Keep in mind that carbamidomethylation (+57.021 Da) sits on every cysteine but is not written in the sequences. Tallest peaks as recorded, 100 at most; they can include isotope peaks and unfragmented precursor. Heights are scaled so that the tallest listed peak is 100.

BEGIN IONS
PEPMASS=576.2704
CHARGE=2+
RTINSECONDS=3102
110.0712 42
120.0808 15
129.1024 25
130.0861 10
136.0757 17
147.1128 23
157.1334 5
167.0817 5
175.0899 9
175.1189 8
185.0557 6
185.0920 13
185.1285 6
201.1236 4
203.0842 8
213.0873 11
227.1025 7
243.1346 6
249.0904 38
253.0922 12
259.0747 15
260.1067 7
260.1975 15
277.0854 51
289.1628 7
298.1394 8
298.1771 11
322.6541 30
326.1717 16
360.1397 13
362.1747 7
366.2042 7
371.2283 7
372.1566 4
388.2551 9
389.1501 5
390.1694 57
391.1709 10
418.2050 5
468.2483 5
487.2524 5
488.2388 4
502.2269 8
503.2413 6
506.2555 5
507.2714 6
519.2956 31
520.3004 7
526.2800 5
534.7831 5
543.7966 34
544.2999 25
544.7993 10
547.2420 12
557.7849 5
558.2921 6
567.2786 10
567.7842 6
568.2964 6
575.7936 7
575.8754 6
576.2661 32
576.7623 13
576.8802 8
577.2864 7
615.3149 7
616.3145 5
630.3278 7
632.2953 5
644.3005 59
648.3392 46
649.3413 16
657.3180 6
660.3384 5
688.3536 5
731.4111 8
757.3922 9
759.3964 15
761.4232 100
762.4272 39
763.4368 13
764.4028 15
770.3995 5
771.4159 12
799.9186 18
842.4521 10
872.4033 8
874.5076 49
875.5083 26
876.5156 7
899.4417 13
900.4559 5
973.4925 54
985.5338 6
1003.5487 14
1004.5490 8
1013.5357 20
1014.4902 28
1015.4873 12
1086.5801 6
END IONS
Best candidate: HDEIMFGFR
ID confidence: 90%
PTMs: none
Theoretical neutral mass: 1150.5230 Da
Share of listed intensity explained: 13%
Bond coverage: 6 of 8
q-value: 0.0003
From protein: Exostosin-like 3 (Extl3, Q9WVL6)
Protein positions: 750-758
Observed mass: 1150.526 Da
Residues the ladder does not order: F6-F8
Annotated peaks:
Imm-H: 110.0712
Imm-F: 120.0808
y1: 175.1189
b2: 253.0922
y4: 526.2800
precursor(2+): 576.2661
precursor(2+) 13C: 576.7623
y5: 657.3180
y6: 770.3995
y7: 899.4417
y8: 1014.4902
y8 13C: 1015.4873
Likely also present: M(+15.99)EILEMQLK, charge 2, m/z 575.80; its peaks: y1 147.1128, y2 260.1975, b2 277.0854, y3 388.2551, b3 390.1694, y4 519.2956, b5 632.2953, y5 648.3392, y6 761.4232, y7 874.5076, y8 1003.5487

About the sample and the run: Sample from Mus musculus. Conditions of this sample: material: primary myoblasts; genotype: floxed control (Tnf flox); time: 2 days differentiation; extract: nuclear protein fraction. Digestion protease: trypsin. Mass spectrometer: Orbitrap Exploris 480. Fragmentation method: HCD.